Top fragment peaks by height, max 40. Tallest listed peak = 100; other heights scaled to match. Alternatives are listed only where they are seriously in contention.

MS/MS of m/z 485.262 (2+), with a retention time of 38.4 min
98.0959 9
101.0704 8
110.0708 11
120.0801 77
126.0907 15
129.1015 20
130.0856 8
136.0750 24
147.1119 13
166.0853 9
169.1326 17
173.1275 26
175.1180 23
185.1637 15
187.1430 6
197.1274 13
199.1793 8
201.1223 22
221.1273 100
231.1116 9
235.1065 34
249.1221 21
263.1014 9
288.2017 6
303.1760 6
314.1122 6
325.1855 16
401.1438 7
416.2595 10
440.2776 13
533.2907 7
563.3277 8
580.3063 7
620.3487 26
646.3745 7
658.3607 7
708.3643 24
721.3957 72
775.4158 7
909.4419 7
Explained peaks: Q immonium at 101.0704 | F immonium at 120.0801 | y1 at 175.1180 | a2 at 221.1273 | b2-H2O at 231.1116 | b2 at 249.1221 | y2 at 303.1760 | y3 at 416.2595 | y4 at 563.3277 | y5 at 620.3487 | y6 at 721.3957
Top hit: TFTGFLQR (99%)
Theoretical neutral mass: 968.5080 Da
Matched intensity: 49%
Bond coverage: 6 of 7
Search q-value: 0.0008
Measured neutral mass: 968.509 Da

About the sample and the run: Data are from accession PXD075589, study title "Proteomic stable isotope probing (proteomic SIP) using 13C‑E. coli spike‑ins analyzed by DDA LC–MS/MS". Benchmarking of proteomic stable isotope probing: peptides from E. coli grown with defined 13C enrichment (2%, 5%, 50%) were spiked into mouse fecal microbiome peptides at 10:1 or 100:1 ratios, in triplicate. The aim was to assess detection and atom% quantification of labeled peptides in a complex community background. Fecal and culture pellets lysed in SDS/DTT with sonication, TCA/acetone precipitation, urea resolubilisation, iodoacetamide alkylation, FASP trypsin digestion, desalting; spike-in mixes analysed by nanoLC-MS/MS (XSelect CSH C18) on Orbitrap Fusion in DDA mode. enzyme=trypsin. Tandem mass spectra were obtained on Orbitrap Fusion by means of HCD fragmentation.